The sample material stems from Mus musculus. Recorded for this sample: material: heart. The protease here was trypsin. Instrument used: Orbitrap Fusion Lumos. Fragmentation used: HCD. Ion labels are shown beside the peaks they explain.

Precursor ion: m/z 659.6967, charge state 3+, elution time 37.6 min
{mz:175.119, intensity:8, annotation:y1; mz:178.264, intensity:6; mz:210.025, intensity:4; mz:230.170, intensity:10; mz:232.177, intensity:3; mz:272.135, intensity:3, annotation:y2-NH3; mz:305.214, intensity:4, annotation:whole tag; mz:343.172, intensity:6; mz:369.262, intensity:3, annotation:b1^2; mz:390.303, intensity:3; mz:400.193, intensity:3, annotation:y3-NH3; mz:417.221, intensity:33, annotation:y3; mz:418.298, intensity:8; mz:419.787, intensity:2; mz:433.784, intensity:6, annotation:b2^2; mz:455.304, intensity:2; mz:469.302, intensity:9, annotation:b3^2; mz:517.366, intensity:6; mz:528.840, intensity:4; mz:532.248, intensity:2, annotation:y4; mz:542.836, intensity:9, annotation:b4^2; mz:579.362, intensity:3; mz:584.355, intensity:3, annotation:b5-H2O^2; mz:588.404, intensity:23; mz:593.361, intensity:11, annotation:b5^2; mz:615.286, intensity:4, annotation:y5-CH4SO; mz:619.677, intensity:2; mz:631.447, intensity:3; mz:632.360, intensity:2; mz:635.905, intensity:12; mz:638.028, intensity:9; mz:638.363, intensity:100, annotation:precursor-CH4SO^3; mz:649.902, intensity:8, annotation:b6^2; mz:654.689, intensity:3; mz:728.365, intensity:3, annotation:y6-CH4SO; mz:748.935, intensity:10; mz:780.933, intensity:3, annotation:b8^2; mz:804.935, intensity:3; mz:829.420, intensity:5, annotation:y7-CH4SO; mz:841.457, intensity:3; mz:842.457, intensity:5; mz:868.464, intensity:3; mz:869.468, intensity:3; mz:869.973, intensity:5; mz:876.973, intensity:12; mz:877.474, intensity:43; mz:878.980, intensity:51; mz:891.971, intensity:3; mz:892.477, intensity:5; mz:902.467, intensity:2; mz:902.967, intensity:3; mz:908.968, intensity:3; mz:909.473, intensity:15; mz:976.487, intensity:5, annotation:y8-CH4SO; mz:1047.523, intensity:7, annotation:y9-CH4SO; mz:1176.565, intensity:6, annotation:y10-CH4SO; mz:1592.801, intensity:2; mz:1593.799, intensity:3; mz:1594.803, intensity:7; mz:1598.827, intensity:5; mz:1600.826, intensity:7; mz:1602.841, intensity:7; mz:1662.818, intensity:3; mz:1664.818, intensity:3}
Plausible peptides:
1. [TMTpro]-K[TMTpro]EAFTIM[Oxidation]DQNR 99%
Elemental formula: C73[13C]14H143N19[15N]4O26S
Precursor error: +1.8 ppm
Bond coverage: 9 of 10
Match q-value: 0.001
Peptide ends: one end was not made by the enzyme
Order not shown by the fragments: Q9-N10